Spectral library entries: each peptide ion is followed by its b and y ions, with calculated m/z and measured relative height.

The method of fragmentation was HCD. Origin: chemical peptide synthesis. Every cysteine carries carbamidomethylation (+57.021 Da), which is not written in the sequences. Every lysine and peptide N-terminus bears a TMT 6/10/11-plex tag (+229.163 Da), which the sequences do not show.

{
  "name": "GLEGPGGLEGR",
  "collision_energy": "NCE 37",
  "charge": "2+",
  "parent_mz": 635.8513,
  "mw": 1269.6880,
  "mz_array": [175.119, 232.140, 287.192, 361.183, 400.276, 474.267, 529.318, 531.289, 586.340, 588.310, 683.393, 685.363, 740.414, 742.384, 797.435, 871.427, 910.520, 984.511, 1039.562, 1096.584],
  "intensity_array": [350, 999, 350, 60, 310, 30, 490, 50, 310, 30, 20, 130, 80, 440, 360, 100, 120, 50, 130, 80],
  "label": ["y1", "y2", "b1", "y3", "b2", "y4", "b3", "y5", "b4", "y6", "b5", "y7", "b6", "y8", "b7", "y9", "b8", "y10", "b9", "b10"]
}

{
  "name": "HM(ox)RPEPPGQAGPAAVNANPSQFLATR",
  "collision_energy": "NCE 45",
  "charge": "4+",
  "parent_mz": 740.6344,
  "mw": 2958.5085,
  "mz_array": [175.119, 276.167, 331.843, 335.686, 347.204, 367.229, 383.201, 425.887, 448.734, 449.566, 460.288, 468.573, 497.261, 514.265, 545.787, 574.298, 607.356, 638.327, 670.366, 673.845, 702.356, 735.415, 750.883, 786.401, 821.920, 822.447, 871.454, 896.461, 919.500, 928.475, 1033.542, 1104.580, 1218.623, 1275.647, 1317.691, 1403.705],
  "intensity_array": [200, 60, 40, 10, 100, 70, 30, 70, 70, 50, 100, 20, 80, 10, 10, 200, 150, 490, 629, 170, 999, 150, 60, 190, 100, 250, 20, 100, 579, 20, 150, 80, 90, 10, 10, 20],
  "label": ["y1", "y2", "b6+++", "b3++", "y3", "b1", "b8+++", "b9+++", "b5++", "b10+++", "y4", "b11+++", "b6++", "b2", "b7++", "b8++", "y5", "b9++", "b3", "b10++", "b11++", "y6", "b12++", "b13++", "b14++", "y7", "b15++", "b5", "y8", "b16++", "y9", "y10", "y11", "b9", "y12", "b11"]
}

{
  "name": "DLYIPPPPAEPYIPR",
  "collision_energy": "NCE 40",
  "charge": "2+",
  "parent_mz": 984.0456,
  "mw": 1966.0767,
  "mz_array": [175.119, 272.172, 345.197, 385.256, 458.281, 471.756, 520.282, 568.809, 621.345, 645.372, 734.429, 774.414, 831.481, 845.452, 942.504, 1039.557, 1136.610, 1233.663, 1346.747, 1509.810],
  "intensity_array": [50, 140, 809, 30, 939, 20, 70, 20, 999, 390, 170, 20, 10, 10, 50, 80, 80, 290, 20, 10],
  "label": ["y1", "y2", "b1", "y3", "b2", "y8++", "y9++", "y10++", "b3", "y5", "b4", "y6", "b5", "y7", "y8", "y9", "y10", "y11", "y12", "y13"]
}

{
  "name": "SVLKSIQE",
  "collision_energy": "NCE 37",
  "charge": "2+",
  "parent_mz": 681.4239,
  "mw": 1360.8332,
  "mz_array": [276.119, 317.202, 416.271, 443.810, 487.326, 529.355, 543.868, 607.897, 833.493, 886.613, 946.577, 1045.646, 1086.729],
  "intensity_array": [90, 430, 410, 539, 939, 400, 809, 999, 300, 100, 230, 210, 80],
  "label": ["y2", "b1", "b2", "b4++", "b5++", "b3", "b6++", "b7++", "y5", "b4", "y6", "y7", "b6"]
}

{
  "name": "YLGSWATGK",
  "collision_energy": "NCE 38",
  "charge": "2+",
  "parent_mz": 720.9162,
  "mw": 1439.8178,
  "mz_array": [376.276, 393.234, 433.297, 506.318, 534.345, 563.339, 605.382, 650.371, 791.461, 836.450, 878.493, 907.488, 935.515, 1008.535, 1048.599, 1065.557],
  "intensity_array": [270, 999, 480, 430, 589, 310, 470, 470, 270, 280, 170, 290, 490, 110, 370, 40],
  "label": ["y1", "b1", "y2", "b2", "y3", "b3", "y4", "b4", "y5", "b5", "y6", "b6", "y7", "b7", "y8", "b8"]
}

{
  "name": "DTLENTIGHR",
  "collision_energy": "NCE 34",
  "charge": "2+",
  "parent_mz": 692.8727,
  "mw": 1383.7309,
  "mz_array": [175.119, 312.178, 345.197, 369.199, 446.245, 482.283, 559.329, 583.331, 605.817, 688.371, 697.374, 802.414, 826.417, 903.462, 939.501, 1016.546, 1040.548, 1073.568, 1210.627],
  "intensity_array": [999, 90, 569, 160, 210, 80, 190, 110, 100, 400, 370, 180, 160, 290, 200, 240, 450, 340, 290],
  "label": ["y1", "y2", "b1", "y3", "b2", "y4", "b3", "y5", "b9++", "b4", "y6", "b5", "y7", "b6", "y8", "b7", "y9", "b8", "b9"]
}

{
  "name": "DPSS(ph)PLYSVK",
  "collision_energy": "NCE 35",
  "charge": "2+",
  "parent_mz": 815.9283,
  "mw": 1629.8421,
  "mz_array": [345.197, 376.276, 442.250, 475.344, 529.282, 562.376, 725.440, 838.524, 906.417, 935.576],
  "intensity_array": [999, 400, 60, 150, 70, 300, 200, 20, 10, 280],
  "label": ["b1", "y1", "b2", "y2", "b3", "y3", "y4", "y5", "b6", "y6"]
}

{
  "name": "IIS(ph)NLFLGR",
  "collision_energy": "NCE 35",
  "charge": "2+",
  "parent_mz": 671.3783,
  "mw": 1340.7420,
  "mz_array": [175.119, 232.140, 343.254, 345.224, 456.338, 492.293, 605.377, 719.420, 737.380, 850.464, 886.418, 997.532, 1110.616],
  "intensity_array": [599, 360, 999, 330, 390, 460, 170, 529, 80, 190, 60, 140, 80],
  "label": ["y1", "y2", "b1", "y3", "b2", "y4", "y5", "y6", "b4", "b5", "y7", "b6", "b7"]
}

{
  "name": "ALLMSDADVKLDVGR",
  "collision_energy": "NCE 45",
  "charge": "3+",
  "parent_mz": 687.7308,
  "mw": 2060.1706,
  "mz_array": [175.119, 232.140, 301.207, 331.209, 414.291, 446.236, 458.793, 508.327, 527.375, 559.320, 601.359, 658.416, 745.448, 751.936, 767.908, 860.475, 865.992, 916.578, 931.512, 1015.646, 1046.539, 1145.607, 1201.710, 1403.769],
  "intensity_array": [370, 100, 579, 999, 509, 70, 10, 110, 360, 40, 50, 90, 30, 10, 10, 90, 20, 10, 10, 30, 80, 10, 10, 10],
  "label": ["y1", "y2", "b1", "y3", "b2", "y4", "y6++", "y7++", "b3", "y5", "y9++", "b4", "b5", "b10++", "y12++", "b6", "b12++", "y6", "b7", "y7", "b8", "b9", "y9", "y11"]
}

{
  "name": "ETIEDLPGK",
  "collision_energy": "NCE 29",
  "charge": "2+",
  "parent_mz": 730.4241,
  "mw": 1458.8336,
  "mz_array": [359.213, 376.276, 433.297, 460.260, 530.350, 573.345, 643.434, 702.387, 758.461, 817.414, 887.504, 930.498, 1000.588, 1101.635],
  "intensity_array": [250, 80, 50, 140, 769, 170, 999, 210, 180, 989, 150, 390, 70, 130],
  "label": ["b1", "y1", "y2", "b2", "y3", "b3", "y4", "b4", "y5", "b5", "y6", "b6", "y7", "y8"]
}

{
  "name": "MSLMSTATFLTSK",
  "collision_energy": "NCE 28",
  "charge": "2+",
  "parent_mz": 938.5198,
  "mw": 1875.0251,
  "mz_array": [361.211, 376.276, 448.243, 463.308, 561.327, 564.355, 677.440, 692.367, 779.399, 824.508, 925.556, 951.484, 996.593, 1052.532, 1097.640, 1184.672, 1199.600, 1312.684, 1315.713, 1428.797, 1515.829],
  "intensity_array": [999, 689, 719, 839, 979, 899, 589, 999, 529, 330, 829, 779, 519, 400, 370, 939, 539, 529, 759, 410, 739],
  "label": ["b1", "y1", "b2", "y2", "b3", "y3", "y4", "b4", "b5", "y5", "y6", "b7", "y7", "b8", "y8", "y9", "b9", "b10", "y10", "y11", "y12"]
}